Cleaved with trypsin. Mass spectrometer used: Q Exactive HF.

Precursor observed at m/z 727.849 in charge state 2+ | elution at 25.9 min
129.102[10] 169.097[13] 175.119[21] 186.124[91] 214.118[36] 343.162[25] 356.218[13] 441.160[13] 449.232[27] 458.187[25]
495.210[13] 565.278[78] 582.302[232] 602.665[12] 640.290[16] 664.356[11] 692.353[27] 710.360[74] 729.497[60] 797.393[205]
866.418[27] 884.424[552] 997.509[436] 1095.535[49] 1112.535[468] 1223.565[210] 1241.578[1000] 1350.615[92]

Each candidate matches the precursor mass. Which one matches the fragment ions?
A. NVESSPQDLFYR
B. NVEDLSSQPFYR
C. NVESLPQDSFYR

The answer is B.

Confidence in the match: very high
Peak annotations:
y1 175.119
y4 582.302
y5 710.360
y6 797.393
y7 884.424
y8 997.509
y9 1112.535
y10 1241.578
b2 214.118
b3 343.162
b4 458.187
y4-NH3 565.278
y7-H2O 866.418
y10-H2O 1223.565
b4-NH3 441.160
b6-H2O 640.290
a2 186.124